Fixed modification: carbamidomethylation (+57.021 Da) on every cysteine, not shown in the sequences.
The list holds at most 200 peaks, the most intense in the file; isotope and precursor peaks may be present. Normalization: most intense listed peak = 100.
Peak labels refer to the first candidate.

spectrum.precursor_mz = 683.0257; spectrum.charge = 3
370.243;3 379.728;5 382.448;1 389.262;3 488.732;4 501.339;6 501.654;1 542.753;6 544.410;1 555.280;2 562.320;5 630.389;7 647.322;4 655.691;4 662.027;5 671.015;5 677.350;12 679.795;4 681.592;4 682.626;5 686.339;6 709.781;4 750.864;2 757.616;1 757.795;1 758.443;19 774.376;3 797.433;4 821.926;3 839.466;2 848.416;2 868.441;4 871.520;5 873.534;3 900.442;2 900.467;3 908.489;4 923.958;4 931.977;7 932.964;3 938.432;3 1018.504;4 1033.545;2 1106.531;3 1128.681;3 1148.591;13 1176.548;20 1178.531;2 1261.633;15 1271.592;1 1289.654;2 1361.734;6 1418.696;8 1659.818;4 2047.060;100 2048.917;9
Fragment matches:
| m/z | ion |
|---|---|
| 501.339 | y4 |
| 630.389 | y5 |
| 758.443 | y6 |
| 379.728 | y6^2+ |
| 871.520 | y7 |
| 1361.734 | y10 |
| 931.977 | y14^2+ |
| 686.339 | b6 |
| 900.467 | b7 |
| 1176.548 | b9 |
| 1289.654 | b10 |
| 1659.818 | b13 |
| 370.243 | y3-H2O |
| 1261.633 | a10 |
| 677.350 | p-NH3^3+ |
| 2047.060 | p |
Proposed peptides:
#1 ALKDEEK[hydroxyisobutyryl]M[Oxidation]ELQEIQLK	probable, 90%
Modifications: hydroxyisobutyrylation on K7 and oxidation on M8; Precursor error: -0.1 ppm; Matched intensity: 61%; Cleavages seen: 8 of 15; Residues whose order the peaks leave open: A1-L2, K3-E6, M8-E9, Q14-K16

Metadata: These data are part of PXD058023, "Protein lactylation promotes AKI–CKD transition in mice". The biological material was derived from Mus musculus. The study asks whether protein lactylation drives the transition from acute kidney injury to chronic kidney disease in mice. Severe and moderate ischemic AKI models (35 or 25 min bilateral renal ischemia) were compared, and the lactylome of kidney tissue was profiled over time after injury. Experimental condition: material: kidney. Digest: trypsin. The mass spectrometer used for acquisition was timsTOF Pro. Note that fragments of known charge are reported as if singly charged.